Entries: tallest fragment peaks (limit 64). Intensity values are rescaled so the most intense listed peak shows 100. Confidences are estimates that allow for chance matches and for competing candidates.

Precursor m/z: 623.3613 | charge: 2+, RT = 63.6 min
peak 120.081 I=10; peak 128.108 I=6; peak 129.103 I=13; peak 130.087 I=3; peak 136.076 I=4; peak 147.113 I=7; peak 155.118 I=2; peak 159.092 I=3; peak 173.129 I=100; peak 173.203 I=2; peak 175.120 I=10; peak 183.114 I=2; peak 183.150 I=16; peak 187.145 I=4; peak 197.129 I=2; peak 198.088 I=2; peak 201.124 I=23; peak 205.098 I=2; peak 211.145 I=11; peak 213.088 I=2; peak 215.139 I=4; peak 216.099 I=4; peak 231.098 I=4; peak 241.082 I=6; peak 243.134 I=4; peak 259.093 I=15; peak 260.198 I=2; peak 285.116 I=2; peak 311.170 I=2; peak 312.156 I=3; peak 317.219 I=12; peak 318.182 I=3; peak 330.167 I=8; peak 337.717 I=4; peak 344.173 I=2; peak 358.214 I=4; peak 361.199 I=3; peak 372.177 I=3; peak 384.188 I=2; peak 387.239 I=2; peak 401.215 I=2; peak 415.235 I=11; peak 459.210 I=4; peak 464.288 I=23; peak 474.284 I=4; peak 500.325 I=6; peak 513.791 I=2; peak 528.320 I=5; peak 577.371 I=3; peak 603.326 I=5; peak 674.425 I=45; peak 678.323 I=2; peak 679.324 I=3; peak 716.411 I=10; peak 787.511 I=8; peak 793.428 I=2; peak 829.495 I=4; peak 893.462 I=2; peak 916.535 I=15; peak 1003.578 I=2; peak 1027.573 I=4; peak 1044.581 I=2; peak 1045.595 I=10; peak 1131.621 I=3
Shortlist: {"SIEEIPIFGLK": "99%"}
Modifications: none
Chemical formula: C59H96N12O17
Calculated monoisotopic mass: 1244.7016 Da
Explained intensity: 75%
Bond coverage: 9 of 10
Order not shown by the fragments: S1-I2
Labelled peaks:
  120.081 imm F
  129.103 y1-H2O
  130.087 y1-NH3
  147.113 y1
  173.129 a2
  183.114 b2-H2O
  183.150 internal IP-CO
  201.124 b2
  205.098 internal FG
  211.145 internal IP
  215.139 internal IE-CO
  231.098 internal EE-CO
  241.082 internal EE-H2O
  243.134 internal IE
  259.093 internal EE
  260.198 y2
  312.156 b3-H2O
  317.219 y3
  318.182 internal IFG
  330.167 b3
  337.717 y6^2+
  358.214 internal PIF
  372.177 internal IEE
  415.235 internal PIFG
  459.210 b4
  464.288 y4
  528.320 internal PIFGL
  577.371 y5
  674.425 y6
  787.511 y7
  1045.595 y9

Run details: The sample under study is from Homo sapiens. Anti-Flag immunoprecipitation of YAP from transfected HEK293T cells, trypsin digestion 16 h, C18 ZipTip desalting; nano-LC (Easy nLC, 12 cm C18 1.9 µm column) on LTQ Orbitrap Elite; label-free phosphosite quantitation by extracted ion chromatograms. Experimental condition: strain: HEK293T; material: cells; genotype: Flag-YAP with HA-TAK1 overexpression; extract: anti-Flag immunoprecipitate (YAP). The peptides come from proteins digested with trypsin. Mass spectrometer LTQ Orbitrap Elite, fragmentation HCD.